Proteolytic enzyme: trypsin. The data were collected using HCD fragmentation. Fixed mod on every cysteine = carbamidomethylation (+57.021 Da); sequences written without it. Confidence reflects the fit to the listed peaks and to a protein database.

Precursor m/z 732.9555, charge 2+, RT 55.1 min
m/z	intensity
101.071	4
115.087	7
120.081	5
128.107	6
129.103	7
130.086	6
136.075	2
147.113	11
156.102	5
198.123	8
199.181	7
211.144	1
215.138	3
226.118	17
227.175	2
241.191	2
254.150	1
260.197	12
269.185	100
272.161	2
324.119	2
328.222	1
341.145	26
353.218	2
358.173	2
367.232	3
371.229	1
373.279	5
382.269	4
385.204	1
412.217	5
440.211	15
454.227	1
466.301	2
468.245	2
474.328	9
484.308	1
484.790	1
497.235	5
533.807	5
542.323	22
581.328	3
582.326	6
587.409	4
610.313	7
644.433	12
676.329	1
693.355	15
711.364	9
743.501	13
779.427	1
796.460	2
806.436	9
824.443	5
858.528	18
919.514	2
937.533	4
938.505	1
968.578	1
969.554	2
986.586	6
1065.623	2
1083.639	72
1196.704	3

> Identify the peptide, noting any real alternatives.
[Acetyl]-IIIPQDVGLTILK [very high, 99%]

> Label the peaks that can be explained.
269.185	b2
1083.639	y10
341.145	internal PQD
542.323	y10(2+)
858.528	y8
226.118	internal PQ
440.211	internal PQDV
743.501	y7
644.433	y6
260.197	y2
147.113	y1
474.328	y4
198.123	internal PQ-CO
129.103	y1-H2O
199.181	internal II-CO
128.107	a1
130.086	y1-NH3
986.586	y9
533.807	y10-NH3(2+)
156.102	b1
497.235	internal PQDVG
373.279	y3
382.269	b3
587.409	y5
101.071	Q immonium
215.138	internal LT
1065.623	y10-H2O
227.175	internal II
969.554	y9-NH3
241.191	a2
272.161	internal GLT
211.144	internal IP
385.204	internal DVGL
254.150	internal GLT-H2O
454.227	internal IPQD
484.790	y9-H2O(2+)
328.222	internal LTI
371.229	internal VGLT
968.578	y9-H2O

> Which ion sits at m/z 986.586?
m/z 986.586 is labelled y9, which refers to the last 9 residues (QDVGLTILK), charge 1+.

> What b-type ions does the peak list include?
b1, b2 and b3.

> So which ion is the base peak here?
The peak at m/z 269.185 is the ion b2, which here means the first 2 residues (II), charge 1+.

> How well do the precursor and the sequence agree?
The deviation from the calculated m/z of 732.9554 is +0.1 ppm.